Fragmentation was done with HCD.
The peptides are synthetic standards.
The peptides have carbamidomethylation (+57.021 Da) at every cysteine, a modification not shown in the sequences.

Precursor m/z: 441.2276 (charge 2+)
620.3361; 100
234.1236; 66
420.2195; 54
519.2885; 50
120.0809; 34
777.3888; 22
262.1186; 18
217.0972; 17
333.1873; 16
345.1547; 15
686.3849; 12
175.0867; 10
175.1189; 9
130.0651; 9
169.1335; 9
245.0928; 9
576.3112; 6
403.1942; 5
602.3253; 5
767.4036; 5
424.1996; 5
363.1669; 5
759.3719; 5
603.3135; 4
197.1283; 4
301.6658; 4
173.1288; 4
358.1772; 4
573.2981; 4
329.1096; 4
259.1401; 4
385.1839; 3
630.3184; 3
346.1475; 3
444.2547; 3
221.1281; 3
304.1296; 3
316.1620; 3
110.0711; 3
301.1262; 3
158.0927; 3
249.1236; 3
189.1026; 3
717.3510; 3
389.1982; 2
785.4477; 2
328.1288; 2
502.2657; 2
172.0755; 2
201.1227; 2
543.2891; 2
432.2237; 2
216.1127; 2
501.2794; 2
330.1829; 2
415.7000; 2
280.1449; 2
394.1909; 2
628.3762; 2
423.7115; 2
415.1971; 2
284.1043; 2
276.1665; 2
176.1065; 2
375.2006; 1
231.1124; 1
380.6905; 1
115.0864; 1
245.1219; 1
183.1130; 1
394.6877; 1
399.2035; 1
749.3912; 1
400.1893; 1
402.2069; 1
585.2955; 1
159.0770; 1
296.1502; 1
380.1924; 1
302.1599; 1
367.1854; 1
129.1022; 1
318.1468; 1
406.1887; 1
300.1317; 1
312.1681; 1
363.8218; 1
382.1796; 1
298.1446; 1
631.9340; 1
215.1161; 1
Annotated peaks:
y1 175.1189
y2 276.1665
y3 333.1873
y4 420.2195
y5 519.2885
y6 620.3361
y7 767.4036
b2 262.1186
b3 363.1669
y1-17 158.0927
y2-17 259.1401
y3-17 316.1620
y4-18 402.2069
y4-17 403.1942
y5-18 501.2794
y5-17 502.2657
y6-18 602.3253
y6-17 603.3135
y6-18^2+ 301.6658
y6-17^2+ 302.1599
y7-18 749.3912
y7-18^2+ 375.2006
b2-17 245.0928
b3-18 345.1547
a2 234.1236
precursor-18^2+ 432.2237
internal GT 159.0770
internal TV-28 173.1288
internal TV-18 183.1130
internal TV 201.1227
internal FT-28 221.1281
internal FT-18 231.1124
internal FT 249.1236
F immonium 120.0809
Best hit: NFTVSGTR (near certain)
Mods: none | Formula: C37H60N12O13 | Calculated monoisotopic mass: 880.4403 Da | Mass error: +0.4 ppm | Matched intensity: 70% | Cleavages seen: 7 of 7 | Residues the ladder does not order: none